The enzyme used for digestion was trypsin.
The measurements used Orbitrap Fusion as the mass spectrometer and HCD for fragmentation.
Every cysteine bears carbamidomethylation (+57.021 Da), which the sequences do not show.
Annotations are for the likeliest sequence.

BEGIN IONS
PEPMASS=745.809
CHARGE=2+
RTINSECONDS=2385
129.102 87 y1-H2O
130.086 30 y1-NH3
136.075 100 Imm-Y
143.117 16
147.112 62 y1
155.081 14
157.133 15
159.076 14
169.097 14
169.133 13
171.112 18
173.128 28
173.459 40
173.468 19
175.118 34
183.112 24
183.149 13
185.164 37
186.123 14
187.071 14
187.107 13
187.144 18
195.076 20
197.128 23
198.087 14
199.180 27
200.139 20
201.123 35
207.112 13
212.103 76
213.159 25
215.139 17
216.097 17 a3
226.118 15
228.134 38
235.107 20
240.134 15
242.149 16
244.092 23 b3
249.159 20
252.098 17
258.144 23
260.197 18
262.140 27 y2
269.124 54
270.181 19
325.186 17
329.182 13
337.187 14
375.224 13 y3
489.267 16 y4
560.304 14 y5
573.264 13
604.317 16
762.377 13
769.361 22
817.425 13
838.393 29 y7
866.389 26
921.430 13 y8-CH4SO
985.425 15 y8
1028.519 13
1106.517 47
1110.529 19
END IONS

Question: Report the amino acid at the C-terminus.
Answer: Lysine, symbol K.

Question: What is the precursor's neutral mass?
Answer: Computed: 1489.603 Da. Method: (m/z − 1.00728) × 2.

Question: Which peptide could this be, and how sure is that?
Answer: GDADFM[+15.9949]DYANIDK
Estimated confidence: 99%